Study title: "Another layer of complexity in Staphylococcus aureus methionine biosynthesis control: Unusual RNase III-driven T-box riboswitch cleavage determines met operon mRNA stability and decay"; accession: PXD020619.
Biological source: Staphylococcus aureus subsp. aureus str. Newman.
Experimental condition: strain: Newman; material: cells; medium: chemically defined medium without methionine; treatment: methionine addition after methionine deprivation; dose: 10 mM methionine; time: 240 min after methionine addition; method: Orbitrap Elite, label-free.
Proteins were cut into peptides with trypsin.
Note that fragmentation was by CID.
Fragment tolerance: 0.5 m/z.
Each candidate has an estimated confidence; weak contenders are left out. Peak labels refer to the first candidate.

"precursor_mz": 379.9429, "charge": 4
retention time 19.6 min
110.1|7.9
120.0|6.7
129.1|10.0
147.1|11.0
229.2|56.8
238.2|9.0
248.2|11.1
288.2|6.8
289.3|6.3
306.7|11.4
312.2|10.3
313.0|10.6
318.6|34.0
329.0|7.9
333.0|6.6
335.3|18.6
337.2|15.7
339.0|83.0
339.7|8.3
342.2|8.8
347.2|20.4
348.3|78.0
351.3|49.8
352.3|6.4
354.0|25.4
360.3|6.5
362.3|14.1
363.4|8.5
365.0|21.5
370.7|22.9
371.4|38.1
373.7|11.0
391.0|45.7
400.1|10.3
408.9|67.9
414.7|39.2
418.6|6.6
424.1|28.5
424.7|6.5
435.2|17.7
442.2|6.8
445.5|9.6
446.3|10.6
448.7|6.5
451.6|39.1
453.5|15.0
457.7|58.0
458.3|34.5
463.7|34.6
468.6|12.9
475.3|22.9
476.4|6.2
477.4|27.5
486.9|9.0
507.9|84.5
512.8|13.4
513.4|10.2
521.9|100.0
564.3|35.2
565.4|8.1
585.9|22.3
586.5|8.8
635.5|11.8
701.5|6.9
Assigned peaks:
- H immonium, 110.1
- F immonium, 120.0
- a1 or y1-H2O, 129.1
- y1, 147.1
- y4 2+, 238.2
- y2, 248.2
- b2, 288.2
- y8 3+, 318.6
- y6 2+, 335.3
- y3, 347.2
- b8 3+, 348.3
- b5 2+, 351.3
- b9 3+, 391.0
- y7 2+, 408.9
- b6 2+, 424.7
- b3, 435.2
- b7 2+, 453.5
- b11 3+, 457.7
- y4, 475.3
- y4 isotope, 476.4
- y8 2+, 477.4
- b8 2+, 521.9
- b4, 564.3
- b4 isotope, 565.4
- b9 2+, 585.9
- b10 2+, 635.5
- b5, 701.5
Peptide: RMFEHFGHQVTK
Certainty: firm
Calculated monoisotopic mass: 1515.7405 Da
Precursor mass error: +1.3 ppm
Share of listed intensity explained: 49%
Bonds covered: 10 of 11
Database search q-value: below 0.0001
Protein's organism: Staphylococcus aureus
Observed mass: 1515.742 Da
Residues the ladder does not order: R1-M2